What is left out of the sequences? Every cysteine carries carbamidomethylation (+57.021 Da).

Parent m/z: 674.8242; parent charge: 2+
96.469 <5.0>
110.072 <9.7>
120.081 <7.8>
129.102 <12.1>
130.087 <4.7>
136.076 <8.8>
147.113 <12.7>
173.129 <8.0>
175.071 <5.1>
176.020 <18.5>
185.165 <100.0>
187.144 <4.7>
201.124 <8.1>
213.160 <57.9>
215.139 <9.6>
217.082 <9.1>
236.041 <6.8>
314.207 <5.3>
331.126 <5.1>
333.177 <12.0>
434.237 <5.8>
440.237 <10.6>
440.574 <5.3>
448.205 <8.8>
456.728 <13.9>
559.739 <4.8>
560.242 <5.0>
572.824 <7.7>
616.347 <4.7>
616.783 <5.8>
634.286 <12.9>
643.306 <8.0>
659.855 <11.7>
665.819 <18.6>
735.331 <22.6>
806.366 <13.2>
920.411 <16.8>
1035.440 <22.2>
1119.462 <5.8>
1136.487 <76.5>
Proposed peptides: {"VLTDNATWDGEK": "99%"}
Modified residues: none; Calculated monoisotopic mass: 1347.6307 Da; Error: +2.4 ppm; Explained intensity: 74%; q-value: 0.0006; Precursor neutral mass: 1347.634 Da
Labelled peaks:
185.165	a2
1136.487	y10
213.160	b2
735.331	y6
1035.440	y9
665.819	precursor-18(2+)
920.411	y8
806.366	y7
634.286	y5
147.113	y1
129.102	y1-18
333.177	y3
215.139	LT internal
217.082	TD internal
448.205	y4
1119.462	y10-17
314.207	b3
331.126	TDN internal
560.242	y10-18(2+) isotope
559.739	y10-18(2+)
130.087	y1-17
187.144	LT-28 internal

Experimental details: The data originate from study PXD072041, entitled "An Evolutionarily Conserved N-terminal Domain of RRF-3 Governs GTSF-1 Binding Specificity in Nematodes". Species in the dataset: Caenorhabditis briggsae and Pristionchus pacificus. Sample details: material: whole animals (gravid adults); genotype: wild type; treatment: IgG control (rabbit IgG); time: adult; extract: immunoprecipitation. Protease: trypsin. Note that the data were acquired on Q Exactive Plus with HCD fragmentation.